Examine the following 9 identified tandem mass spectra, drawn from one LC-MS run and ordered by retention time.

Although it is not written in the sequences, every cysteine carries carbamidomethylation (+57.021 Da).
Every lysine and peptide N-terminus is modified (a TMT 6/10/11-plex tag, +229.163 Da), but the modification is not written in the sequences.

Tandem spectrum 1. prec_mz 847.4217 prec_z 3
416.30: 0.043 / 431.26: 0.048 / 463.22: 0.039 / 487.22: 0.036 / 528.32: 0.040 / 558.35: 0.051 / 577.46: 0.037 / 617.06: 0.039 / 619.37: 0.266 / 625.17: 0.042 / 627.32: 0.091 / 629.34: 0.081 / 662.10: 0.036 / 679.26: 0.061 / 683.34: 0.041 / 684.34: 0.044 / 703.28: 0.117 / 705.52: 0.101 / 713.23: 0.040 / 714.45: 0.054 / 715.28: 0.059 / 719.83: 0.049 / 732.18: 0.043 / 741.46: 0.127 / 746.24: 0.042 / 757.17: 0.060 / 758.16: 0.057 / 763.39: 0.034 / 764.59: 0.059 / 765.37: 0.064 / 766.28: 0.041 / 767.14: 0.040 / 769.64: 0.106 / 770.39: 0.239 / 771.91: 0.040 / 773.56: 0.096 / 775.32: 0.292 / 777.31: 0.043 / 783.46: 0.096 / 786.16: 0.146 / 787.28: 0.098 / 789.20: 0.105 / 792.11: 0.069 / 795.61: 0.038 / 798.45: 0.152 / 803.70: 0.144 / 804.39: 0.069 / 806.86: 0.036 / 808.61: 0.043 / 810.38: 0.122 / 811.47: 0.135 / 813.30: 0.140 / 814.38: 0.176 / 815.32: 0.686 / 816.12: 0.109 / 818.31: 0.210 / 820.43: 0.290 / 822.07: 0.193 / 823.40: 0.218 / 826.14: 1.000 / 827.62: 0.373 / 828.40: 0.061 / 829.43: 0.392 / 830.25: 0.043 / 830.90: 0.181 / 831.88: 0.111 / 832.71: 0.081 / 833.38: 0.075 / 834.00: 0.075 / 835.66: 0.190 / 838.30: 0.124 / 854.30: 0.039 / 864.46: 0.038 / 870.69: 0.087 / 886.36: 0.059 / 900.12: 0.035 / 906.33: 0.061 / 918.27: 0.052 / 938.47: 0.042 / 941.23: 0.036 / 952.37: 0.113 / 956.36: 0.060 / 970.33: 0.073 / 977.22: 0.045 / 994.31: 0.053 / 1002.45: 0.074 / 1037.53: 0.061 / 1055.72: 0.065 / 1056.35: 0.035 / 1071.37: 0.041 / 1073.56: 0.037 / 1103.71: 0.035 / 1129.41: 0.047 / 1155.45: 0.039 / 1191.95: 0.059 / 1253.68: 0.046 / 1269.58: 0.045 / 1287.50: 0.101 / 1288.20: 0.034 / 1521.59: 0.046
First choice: SNPTPM[Oxidation]EPTSPGEHQQNSK (99%)
Protein match: Protein FAM193A (FAM193A, P78312)
Species: Homo sapiens
Marked peaks:
- b2, 431.26
- y2, 463.22
- b3, 528.32
- y3, 577.46
- y9^2+, 627.32
- b4, 629.34
- y4, 705.52
- b13^2+, 786.16
- y5-H2O, 815.32
- y5-H2O isotope, 816.12
- y5, 833.38
- b7, 1002.45
- y17^2+, 1055.72
- y9, 1253.68
- b10, 1287.50

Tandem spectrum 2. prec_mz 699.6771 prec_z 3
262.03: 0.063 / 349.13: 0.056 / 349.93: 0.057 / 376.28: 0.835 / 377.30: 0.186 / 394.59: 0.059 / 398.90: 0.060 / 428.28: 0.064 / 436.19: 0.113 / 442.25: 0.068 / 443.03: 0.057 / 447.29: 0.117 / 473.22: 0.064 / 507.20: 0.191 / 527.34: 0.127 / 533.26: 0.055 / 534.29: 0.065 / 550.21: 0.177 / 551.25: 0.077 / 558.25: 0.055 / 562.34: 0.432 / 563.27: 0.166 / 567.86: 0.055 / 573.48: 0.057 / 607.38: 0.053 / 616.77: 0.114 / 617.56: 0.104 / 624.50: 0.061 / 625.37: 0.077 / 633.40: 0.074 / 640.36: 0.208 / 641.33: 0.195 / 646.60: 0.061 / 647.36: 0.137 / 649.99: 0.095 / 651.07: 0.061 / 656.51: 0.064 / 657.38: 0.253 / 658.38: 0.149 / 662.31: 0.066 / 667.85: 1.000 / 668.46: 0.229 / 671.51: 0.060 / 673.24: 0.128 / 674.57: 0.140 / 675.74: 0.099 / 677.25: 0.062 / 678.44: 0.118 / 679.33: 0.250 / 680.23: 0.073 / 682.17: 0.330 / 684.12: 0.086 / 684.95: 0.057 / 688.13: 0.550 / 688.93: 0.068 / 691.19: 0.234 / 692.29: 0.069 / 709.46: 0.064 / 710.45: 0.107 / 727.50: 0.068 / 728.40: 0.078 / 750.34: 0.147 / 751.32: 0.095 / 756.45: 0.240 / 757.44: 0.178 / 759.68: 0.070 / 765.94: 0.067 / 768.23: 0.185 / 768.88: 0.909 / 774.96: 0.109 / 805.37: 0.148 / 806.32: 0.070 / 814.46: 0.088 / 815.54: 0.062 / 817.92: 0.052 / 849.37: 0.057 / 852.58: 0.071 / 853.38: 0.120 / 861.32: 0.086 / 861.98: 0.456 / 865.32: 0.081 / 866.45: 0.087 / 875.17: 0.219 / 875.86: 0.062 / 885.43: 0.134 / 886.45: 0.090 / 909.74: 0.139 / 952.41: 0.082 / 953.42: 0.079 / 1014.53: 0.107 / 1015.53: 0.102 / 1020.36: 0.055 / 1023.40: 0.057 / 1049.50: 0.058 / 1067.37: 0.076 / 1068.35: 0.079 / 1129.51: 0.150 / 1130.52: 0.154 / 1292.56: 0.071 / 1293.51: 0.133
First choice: VVVISSSEDSDAENSSSR (90%)
Protein match: Protein PML (PML, P29590)
Species: Homo sapiens
Marked peaks:
- y2, 262.03
- y3, 349.13
- b2, 428.28
- y4, 436.19
- b3, 527.34
- y10^2+, 534.29
- y5, 550.21
- y5 isotope, 551.25
- b9^2+, 573.48
- b10^2+, 616.77
- b4, 640.36
- b11^2+, 674.57
- y6, 679.33
- y6 isotope, 680.23
- b5-H2O, 709.46
- b5, 727.50
- y7, 750.34
- b6, 814.46
- y8, 865.32
- b15^2+, 875.17
- y9, 952.41
- y10, 1067.37

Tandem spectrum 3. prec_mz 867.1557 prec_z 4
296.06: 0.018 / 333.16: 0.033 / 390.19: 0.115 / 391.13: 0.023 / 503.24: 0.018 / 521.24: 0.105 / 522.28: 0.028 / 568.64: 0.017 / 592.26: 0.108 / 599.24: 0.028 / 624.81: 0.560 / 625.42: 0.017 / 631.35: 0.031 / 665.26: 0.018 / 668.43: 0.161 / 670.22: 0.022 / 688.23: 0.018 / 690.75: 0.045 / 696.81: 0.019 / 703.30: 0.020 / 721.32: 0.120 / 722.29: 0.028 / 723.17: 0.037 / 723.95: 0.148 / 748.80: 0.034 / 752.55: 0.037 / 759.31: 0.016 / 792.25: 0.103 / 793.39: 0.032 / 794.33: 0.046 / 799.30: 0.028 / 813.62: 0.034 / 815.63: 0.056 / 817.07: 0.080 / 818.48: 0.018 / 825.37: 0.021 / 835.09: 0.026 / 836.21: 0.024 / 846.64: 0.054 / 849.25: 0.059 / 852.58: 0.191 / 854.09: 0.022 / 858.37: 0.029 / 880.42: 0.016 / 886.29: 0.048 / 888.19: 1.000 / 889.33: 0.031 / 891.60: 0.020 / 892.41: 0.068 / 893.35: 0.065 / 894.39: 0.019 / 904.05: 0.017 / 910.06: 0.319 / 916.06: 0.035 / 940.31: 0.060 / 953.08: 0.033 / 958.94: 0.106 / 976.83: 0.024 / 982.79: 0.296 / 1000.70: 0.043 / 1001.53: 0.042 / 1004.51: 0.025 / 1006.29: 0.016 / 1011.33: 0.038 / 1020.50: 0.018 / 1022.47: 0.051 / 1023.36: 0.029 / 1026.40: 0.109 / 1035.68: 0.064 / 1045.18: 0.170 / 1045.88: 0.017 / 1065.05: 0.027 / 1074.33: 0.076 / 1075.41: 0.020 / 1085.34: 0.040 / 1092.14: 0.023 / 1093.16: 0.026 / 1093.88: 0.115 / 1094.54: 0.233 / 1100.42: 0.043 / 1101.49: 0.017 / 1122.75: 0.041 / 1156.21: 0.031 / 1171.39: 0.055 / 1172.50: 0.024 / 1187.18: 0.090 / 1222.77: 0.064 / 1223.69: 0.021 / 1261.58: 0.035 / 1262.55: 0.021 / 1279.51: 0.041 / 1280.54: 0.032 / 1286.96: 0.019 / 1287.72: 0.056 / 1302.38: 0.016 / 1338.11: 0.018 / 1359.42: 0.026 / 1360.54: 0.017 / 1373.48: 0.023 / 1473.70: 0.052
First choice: GQEEQPTHQAPAEAAPESVGEAETAEAMGSAR (99%)
Protein match: Apolipoprotein B receptor (APOBR, Q0VD83)
Species: Homo sapiens
Marked peaks:
- y3, 333.16
- y4, 390.19
- y4 isotope, 391.13
- y5, 521.24
- y5 isotope, 522.28
- y6, 592.26
- b10^2+, 668.43
- y7, 721.32
- y7 isotope, 722.29
- y8, 792.25
- y8 isotope, 793.39
- b14^2+, 852.58
- b15^2+, 888.19
- y10-H2O, 1004.51
- y10, 1022.47
- y10 isotope, 1023.36
- b19^2+, 1093.88
- b21^2+, 1187.18
- y13-H2O, 1261.58
- y13, 1279.51
- y13 isotope, 1280.54

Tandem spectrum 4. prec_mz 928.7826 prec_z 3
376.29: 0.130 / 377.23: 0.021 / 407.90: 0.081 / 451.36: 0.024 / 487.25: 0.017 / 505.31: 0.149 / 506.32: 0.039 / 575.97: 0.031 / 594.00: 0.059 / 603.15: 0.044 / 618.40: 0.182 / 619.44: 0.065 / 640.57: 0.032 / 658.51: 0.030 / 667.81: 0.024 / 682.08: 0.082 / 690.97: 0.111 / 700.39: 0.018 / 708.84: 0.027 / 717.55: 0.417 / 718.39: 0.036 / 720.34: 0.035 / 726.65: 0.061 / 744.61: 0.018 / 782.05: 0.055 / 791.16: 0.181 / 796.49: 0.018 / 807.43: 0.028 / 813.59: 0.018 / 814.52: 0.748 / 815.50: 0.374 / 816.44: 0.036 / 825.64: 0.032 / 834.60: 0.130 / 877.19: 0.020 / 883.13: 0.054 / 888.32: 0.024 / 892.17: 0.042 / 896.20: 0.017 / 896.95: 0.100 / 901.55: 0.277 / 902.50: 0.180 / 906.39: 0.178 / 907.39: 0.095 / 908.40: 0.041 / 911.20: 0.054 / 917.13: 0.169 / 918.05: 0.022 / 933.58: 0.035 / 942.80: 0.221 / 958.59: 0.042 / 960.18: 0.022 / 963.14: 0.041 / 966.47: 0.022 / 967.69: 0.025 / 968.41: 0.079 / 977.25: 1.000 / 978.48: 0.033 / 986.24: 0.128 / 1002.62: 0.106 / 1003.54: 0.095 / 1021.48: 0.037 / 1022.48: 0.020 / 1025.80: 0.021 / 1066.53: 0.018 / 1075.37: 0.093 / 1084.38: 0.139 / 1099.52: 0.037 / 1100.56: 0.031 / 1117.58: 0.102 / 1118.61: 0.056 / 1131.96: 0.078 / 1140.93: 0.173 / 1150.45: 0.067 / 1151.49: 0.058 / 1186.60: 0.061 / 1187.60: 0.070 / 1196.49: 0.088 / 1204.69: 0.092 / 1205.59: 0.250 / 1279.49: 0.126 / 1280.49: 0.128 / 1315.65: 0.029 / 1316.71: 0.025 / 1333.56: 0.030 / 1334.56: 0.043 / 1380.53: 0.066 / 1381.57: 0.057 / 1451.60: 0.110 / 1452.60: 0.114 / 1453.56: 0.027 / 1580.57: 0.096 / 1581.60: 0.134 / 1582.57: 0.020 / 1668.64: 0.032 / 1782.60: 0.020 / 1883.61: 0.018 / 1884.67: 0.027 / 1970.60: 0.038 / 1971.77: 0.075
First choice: SSSNDSVDEETAESDTSPVLEK (99%)
Protein match: Protein SCAF11 (SCAF11, Q99590)
Species: Homo sapiens
Marked peaks:
- y1, 376.29
- y1 isotope, 377.23
- y5^2+, 407.90
- y6^2+, 451.36
- y2, 505.31
- y2 isotope, 506.32
- y3, 618.40
- y3 isotope, 619.44
- b11-H2O^2+, 682.08
- b11^2+, 690.97
- y4, 717.55
- y4 isotope, 718.39
- b5, 720.34
- b13^2+, 791.16
- b6, 807.43
- y5, 814.52
- y5 isotope, 815.50
- b14^2+, 834.60
- y6, 901.55
- y6 isotope, 902.50
- b7, 906.39
- b7 isotope, 907.39
- b16-H2O^2+, 933.58
- b16^2+, 942.80
- b17-H2O^2+, 977.25
- b17^2+, 986.24
- y7, 1002.62
- b8, 1021.48
- b8 isotope, 1022.48
- b19^2+, 1084.38
- y8-H2O, 1099.52
- y8, 1117.58
- y8 isotope, 1118.61
- b20^2+, 1140.93
- b9, 1150.45
- b9 isotope, 1151.49
- y9-H2O, 1186.60
- y9-NH3, 1187.60
- b21-H2O^2+ or b21-NH3^2+, 1196.49
- y9, 1204.69
- b10, 1279.49
- b10 isotope, 1280.49
- y10-H2O, 1315.65
- y10, 1333.56
- b11, 1380.53
- b11 isotope, 1381.57
- b12, 1451.60
- b12 isotope, 1452.60
- b13, 1580.57

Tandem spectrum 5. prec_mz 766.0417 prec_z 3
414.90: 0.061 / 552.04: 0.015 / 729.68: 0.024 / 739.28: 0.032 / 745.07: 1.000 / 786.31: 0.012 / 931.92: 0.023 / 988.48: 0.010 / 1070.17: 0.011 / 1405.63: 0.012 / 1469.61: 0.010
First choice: MVRPDNCPEELYQLM[Oxidation]R (90%)
Protein match: Tyrosine-protein kinase Lck (LCK, P06239)
Species: Homo sapiens
Marked peaks:
- b5^2+, 414.90
- b10^2+, 729.68
- b13^2+, 931.92

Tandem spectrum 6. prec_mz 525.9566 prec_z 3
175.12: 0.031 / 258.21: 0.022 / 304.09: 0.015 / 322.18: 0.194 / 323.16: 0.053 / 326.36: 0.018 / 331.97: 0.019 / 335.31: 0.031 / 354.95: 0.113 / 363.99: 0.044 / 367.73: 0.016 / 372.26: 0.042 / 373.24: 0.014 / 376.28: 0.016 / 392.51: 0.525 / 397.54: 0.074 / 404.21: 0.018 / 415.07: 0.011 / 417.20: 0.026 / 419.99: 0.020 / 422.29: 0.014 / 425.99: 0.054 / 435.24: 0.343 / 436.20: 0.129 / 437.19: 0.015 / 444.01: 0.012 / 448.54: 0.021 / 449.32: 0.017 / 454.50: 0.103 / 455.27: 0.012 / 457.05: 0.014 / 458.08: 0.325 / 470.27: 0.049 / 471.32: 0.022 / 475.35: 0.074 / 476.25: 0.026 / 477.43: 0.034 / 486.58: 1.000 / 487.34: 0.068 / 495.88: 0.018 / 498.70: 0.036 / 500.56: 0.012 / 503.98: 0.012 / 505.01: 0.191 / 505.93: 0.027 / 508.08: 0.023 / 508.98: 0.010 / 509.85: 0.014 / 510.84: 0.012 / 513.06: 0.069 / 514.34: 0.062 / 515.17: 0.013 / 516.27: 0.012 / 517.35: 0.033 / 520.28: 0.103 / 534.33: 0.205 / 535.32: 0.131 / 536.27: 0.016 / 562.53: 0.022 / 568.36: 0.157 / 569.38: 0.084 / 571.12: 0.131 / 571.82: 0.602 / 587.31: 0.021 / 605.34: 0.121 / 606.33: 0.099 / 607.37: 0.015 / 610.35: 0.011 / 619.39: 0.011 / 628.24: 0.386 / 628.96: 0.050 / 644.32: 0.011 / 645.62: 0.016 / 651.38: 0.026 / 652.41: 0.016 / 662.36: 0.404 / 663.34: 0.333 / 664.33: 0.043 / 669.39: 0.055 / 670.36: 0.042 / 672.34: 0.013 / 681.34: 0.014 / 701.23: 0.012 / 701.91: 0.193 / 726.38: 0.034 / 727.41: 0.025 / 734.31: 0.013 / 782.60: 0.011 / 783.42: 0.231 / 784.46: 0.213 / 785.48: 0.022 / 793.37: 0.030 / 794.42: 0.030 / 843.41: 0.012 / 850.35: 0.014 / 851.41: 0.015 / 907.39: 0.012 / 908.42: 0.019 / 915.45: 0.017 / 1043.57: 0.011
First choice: AAPVTGGMGAVLM[Oxidation]R (99%)
Protein match: Protein SON (SON, P18583)
Species: Homo sapiens
Marked peaks:
- y1, 175.12
- y2, 322.18
- b2, 372.26
- b2 isotope, 373.24
- b7^2+, 392.51
- y3, 435.24
- y3 isotope, 436.20
- y9^2+, 454.50
- b8^2+, 458.08
- b9^2+, 486.58
- y10^2+, 505.01
- y4-NH3, 517.35
- parent-H2O^3+, 520.28
- y4, 534.33
- b4, 568.36
- b11^2+, 571.12
- y5-H2O, 587.31
- y5, 605.34
- b12^2+, 628.24
- b5-H2O, 651.38
- y6, 662.36
- b5, 669.39
- b6, 726.38
- b7, 783.42
- y7, 793.37

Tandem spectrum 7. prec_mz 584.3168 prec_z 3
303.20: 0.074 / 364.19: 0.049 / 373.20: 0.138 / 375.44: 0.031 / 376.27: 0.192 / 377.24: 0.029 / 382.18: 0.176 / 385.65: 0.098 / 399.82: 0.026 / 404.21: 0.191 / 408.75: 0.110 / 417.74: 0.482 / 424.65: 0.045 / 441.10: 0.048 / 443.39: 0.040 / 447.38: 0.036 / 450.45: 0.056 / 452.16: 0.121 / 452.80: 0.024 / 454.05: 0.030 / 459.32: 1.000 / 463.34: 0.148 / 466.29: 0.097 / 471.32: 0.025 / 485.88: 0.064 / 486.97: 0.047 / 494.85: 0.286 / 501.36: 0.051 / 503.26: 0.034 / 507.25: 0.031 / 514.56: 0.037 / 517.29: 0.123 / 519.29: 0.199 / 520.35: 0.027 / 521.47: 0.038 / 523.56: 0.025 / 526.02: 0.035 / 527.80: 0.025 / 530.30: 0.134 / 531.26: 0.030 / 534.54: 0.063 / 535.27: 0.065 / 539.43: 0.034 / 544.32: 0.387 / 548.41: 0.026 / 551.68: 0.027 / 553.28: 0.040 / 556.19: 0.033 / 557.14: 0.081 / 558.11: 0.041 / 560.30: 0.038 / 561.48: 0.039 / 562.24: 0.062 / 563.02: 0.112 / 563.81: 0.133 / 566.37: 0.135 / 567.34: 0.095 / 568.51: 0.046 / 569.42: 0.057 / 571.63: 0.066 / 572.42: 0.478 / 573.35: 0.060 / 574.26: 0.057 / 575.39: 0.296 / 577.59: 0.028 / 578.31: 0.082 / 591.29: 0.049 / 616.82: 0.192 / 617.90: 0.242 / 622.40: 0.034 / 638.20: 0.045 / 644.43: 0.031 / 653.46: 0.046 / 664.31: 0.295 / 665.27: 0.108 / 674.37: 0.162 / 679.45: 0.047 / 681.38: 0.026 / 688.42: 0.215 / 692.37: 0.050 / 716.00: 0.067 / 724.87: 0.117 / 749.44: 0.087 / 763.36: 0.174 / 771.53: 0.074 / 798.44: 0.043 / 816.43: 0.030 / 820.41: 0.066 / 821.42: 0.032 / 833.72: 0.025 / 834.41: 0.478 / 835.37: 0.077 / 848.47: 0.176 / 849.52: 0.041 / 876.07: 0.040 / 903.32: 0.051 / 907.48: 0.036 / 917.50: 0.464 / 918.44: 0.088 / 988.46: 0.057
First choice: STTPM[Oxidation]APGVFLTQR (99%)
Protein match: Histone lysine demethylase PHF8 (PHF8, Q9UPP1)
Species: Homo sapiens
Marked peaks:
- y2, 303.20
- y6^2+ or b5^2+, 382.18
- y3, 404.21
- b6^2+, 417.74
- y8^2+, 459.32
- b7^2+, 466.29
- b8^2+ or y9^2+, 494.85
- y4, 517.29
- b3, 519.29
- b3 isotope, 520.35
- b9^2+, 544.32
- parent-H2O^3+, 578.31
- y11^2+, 616.82
- b10^2+, 617.90
- y5, 664.31
- y5 isotope, 665.27
- b11^2+, 674.37
- b12^2+, 724.87
- b5 or y6, 763.36
- b6-H2O, 816.43
- y7, 820.41
- y7 isotope, 821.42
- b6, 834.41
- b6 isotope, 835.37
- y8, 917.50
- y8 isotope, 918.44

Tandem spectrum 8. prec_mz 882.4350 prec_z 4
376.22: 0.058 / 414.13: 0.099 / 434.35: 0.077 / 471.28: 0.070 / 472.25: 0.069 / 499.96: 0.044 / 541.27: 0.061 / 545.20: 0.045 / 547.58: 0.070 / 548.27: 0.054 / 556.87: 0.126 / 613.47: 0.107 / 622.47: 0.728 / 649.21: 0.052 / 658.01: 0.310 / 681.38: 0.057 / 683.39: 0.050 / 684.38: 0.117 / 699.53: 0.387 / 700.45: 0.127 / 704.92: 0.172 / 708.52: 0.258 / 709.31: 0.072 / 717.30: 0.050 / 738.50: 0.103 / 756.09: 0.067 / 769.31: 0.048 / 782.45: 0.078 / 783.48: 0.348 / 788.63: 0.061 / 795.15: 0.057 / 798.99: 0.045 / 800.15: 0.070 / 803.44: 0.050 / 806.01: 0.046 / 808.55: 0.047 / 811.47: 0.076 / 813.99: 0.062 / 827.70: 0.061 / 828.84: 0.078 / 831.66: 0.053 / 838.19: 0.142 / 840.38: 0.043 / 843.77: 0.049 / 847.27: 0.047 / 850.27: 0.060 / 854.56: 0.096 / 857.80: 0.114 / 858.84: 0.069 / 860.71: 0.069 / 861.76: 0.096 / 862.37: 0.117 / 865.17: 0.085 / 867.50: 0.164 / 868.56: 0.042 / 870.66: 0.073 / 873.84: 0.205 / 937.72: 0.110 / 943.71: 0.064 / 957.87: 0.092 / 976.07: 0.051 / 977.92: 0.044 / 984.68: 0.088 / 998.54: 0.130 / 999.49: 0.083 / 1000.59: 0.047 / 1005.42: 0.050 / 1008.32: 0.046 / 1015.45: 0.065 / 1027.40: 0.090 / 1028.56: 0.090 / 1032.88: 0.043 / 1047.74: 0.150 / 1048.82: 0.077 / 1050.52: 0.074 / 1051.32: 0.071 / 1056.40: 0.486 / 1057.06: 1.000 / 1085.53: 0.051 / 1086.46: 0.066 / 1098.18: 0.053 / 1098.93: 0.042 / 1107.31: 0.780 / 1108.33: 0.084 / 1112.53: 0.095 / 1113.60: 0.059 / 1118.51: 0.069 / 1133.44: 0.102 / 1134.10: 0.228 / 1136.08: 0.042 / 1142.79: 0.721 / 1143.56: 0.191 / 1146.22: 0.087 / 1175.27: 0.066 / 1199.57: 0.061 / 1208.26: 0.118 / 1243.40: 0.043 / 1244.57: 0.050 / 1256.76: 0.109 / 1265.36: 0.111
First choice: TPIGTPAMNMATPTPGHIM[Oxidation]SM[Oxidation]TPEQLQAWR (90%)
Protein match: Splicing factor 3B subunit 1 (SF3B1, O75533)
Species: Homo sapiens
Marked peaks:
- y3-H2O, 414.13
- b3, 541.27
- b10^2+, 622.47
- b11^2+, 658.01
- b5, 699.53
- b5 isotope, 700.45
- y18^3+, 704.92
- b12^2+, 708.52
- y19^3+, 738.50
- y6-H2O, 783.48
- b7, 867.50
- b7 isotope, 868.56
- y16^2+, 957.87
- b8, 998.54
- b8 isotope, 999.49
- y8, 1027.40
- y18^2+, 1056.40
- y19^2+, 1107.31
- b9, 1112.53
- b9 isotope, 1113.60
- y20^2+, 1142.79
- y21^2+, 1208.26
- y22^2+, 1265.36

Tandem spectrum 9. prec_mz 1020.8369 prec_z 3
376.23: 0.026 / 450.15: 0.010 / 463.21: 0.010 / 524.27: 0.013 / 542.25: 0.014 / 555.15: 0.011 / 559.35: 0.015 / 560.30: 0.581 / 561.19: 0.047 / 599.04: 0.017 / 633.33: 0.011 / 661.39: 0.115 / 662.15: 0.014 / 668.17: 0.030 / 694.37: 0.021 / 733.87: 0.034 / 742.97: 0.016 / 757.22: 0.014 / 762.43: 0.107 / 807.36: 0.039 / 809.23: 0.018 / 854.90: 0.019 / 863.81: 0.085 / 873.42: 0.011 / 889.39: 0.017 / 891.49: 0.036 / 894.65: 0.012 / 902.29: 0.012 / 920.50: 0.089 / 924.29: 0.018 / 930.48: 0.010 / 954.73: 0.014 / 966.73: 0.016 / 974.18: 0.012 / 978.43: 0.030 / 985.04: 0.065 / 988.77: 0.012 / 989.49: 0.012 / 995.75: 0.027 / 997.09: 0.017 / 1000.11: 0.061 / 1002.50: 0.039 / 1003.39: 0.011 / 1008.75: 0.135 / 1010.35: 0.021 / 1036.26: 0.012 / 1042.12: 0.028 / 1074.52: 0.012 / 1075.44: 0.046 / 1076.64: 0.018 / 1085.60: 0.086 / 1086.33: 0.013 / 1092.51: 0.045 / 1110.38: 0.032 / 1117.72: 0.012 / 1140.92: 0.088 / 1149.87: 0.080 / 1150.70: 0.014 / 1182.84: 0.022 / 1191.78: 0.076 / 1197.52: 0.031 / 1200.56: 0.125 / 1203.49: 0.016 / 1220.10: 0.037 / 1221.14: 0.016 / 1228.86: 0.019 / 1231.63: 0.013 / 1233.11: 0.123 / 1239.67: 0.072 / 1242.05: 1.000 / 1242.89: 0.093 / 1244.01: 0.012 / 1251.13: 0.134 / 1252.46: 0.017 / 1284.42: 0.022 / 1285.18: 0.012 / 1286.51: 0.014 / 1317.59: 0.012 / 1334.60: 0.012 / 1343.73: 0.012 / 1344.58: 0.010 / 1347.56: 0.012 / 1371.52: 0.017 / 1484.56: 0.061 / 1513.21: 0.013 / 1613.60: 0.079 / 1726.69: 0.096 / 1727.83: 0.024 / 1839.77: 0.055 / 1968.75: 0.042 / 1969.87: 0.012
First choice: GYMLDDADSSSLEILENSETTPSK (99%)
Protein match: X-linked retinitis pigmentosa GTPase regulator (RPGR, Q92834)
Species: Homo sapiens
Marked peaks:
- y1, 376.23
- y3, 560.30
- y3 isotope, 561.19
- y4, 661.39
- b4, 694.37
- b12-H2O^2+, 733.87
- y5, 762.43
- b13^2+, 807.36
- b14^2+, 863.81
- y6, 891.49
- b15^2+, 920.50
- y7, 978.43
- b16^2+, 985.04
- b17^2+, 1042.12
- y8-NH3, 1075.44
- b18^2+, 1085.60
- y8, 1092.51
- b8, 1110.38
- b19-H2O^2+, 1140.92
- b19^2+, 1149.87
- b9, 1197.52
- b20^2+, 1200.56
- b21-H2O^2+, 1242.05
- b21^2+, 1251.13
- b10, 1284.42
- b12, 1484.56
- b13, 1613.60
- b14, 1726.69
- b14 isotope, 1727.83
- b15, 1839.77
- b16, 1968.75
- b16 isotope, 1969.87

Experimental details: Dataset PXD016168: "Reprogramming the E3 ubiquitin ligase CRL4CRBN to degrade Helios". Sample organism: Homo sapiens. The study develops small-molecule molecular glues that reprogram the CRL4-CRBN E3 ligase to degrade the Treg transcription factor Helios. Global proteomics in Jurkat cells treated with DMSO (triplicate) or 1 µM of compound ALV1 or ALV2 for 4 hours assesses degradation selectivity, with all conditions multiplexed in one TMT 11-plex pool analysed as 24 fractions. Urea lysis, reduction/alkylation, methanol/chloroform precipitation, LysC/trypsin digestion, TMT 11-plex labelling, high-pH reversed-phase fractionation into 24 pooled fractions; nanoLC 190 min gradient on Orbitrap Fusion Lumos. Cleaved with trypsin. The spectra come from Orbitrap Fusion Lumos, and fragmentation was by CID. Expect fragment mass errors of up to 0.5 m/z.